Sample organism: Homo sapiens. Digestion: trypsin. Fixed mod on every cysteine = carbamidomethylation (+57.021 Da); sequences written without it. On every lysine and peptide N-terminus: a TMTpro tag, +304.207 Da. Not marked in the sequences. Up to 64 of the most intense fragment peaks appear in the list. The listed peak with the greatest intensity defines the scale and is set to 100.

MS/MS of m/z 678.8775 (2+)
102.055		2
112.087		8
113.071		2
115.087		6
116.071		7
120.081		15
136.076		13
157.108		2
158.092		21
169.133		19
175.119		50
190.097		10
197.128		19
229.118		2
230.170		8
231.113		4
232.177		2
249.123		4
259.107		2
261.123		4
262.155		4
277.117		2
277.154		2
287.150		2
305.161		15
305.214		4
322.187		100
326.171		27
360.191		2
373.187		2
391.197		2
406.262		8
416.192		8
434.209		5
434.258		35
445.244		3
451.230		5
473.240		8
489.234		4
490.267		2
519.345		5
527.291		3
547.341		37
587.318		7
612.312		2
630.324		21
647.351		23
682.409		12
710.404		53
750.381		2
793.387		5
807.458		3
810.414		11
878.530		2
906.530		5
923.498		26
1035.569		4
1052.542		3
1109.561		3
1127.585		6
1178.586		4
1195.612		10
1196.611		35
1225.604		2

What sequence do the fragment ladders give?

The precursor appears at m/z 678.8775 with charge 2+; its neutral mass is 1355.740 Da.

y series read C-terminus first; origin at water plus a proton (19.018):
y1 175.119: +156.101 = R
y2 322.187: +147.068 = F
y3 451.230: +129.043 = E
y5 647.351: +196.121 = a mass that would fit P + V
y6 810.414: +163.063 = Y
y7 923.498: +113.084 = L/I
From the final y ion to the whole peptide (MH+): 433.25 = E with the terminal +304.21

Start at 1.007 (a proton) and follow the b series from the N-terminus:
b1 434.258: +433.251 = E with the terminal +304.21
b2 547.341: +113.083 = L/I
b3 710.404: +163.063 = Y
b4 807.458: +97.054 = P
b5 906.530: +99.072 = V
b6 1035.569: +129.039 = E
Difference between MH+ less water and the last b ion: 303.17 = a mass that would fit F + R

Match: ELYPVEFR, calculated mass 1355.741 Da. Caveat: nothing in these steps tells L from I.

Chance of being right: 99%
Peak annotations: 175.12 = y1, 322.19 = y2, 451.23 = y3, 647.35 = y5, 810.41 = y6, 923.50 = y7, 434.26 = b1, 547.34 = b2, 710.40 = b3, 807.46 = b4, 906.53 = b5, 1035.57 = b6, 157.11 = y1-H2O, 158.09 = y1-NH3, 305.16 = y2-NH3, 630.32 = y5-NH3, 793.39 = y6-NH3, 406.26 = a1, 519.35 = a2, 682.41 = a3, 878.53 = a5, 169.13 = PV-CO internal, 197.13 = PV internal, 229.12 = VE internal, 249.12 = EF-CO internal, 259.11 = EF-H2O internal, 261.12 = YP internal, 277.12 = EF internal, 277.15 = LY internal, 326.17 = PVE internal, 360.19 = YPV internal, 473.24 = PVEF internal, 489.23 = YPVE internal, 102.06 = imm E, 112.09 = imm R-NH3, 120.08 = imm F, 136.08 = imm Y, 305.21 = tag ion